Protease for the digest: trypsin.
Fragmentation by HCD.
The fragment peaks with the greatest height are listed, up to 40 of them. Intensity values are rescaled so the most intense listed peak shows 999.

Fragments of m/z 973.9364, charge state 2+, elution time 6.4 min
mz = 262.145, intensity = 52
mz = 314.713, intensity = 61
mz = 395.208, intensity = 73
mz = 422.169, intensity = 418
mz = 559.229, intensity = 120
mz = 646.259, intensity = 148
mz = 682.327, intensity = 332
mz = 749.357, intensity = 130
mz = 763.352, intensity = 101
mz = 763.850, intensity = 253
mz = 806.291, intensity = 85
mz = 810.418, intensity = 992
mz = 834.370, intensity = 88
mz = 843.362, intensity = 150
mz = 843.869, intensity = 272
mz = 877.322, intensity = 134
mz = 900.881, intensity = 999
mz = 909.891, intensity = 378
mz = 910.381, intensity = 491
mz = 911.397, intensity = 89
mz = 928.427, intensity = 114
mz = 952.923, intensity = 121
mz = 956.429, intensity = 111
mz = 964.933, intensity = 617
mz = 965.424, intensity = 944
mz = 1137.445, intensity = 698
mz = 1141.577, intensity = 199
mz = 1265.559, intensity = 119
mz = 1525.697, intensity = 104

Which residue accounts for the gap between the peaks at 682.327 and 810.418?
Taking the difference yields 128.091, in agreement with lysine (K), residue mass 128.095.

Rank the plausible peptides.
#1 RTHTGEKPYAC[Carbamidomethyl]SHC[Carbamidomethyl]DK, 0.99

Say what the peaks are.
b3 = 395.208, y3 = 422.169, y4 = 559.229, y5 = 646.259, b6 = 682.327, b13 2+ = 763.352, y6 = 806.291, b7 = 810.418, b14-H2O 2+ = 834.370, b14 2+ = 843.362, b14 2+ iso1 = 843.869, y7 = 877.322, b15 2+ = 900.881, precursor-H2O 2+ = 964.933, precursor-NH3 2+ = 965.424, y9 = 1137.445, b10 = 1141.577, y10 = 1265.559, b13 = 1525.697

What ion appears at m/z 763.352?
The ion b13 2+ gives the peak at m/z 763.352; it corresponds to the first 13 residues (RTHTGEKPYACSH), charge 2+.

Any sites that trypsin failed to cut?
1; cleavage was missed after R1.

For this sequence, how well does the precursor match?
Error +3.0 ppm vs. calculated m/z 973.9334.

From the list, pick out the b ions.
b3, b6, b7, b10, b13, b14 and b15.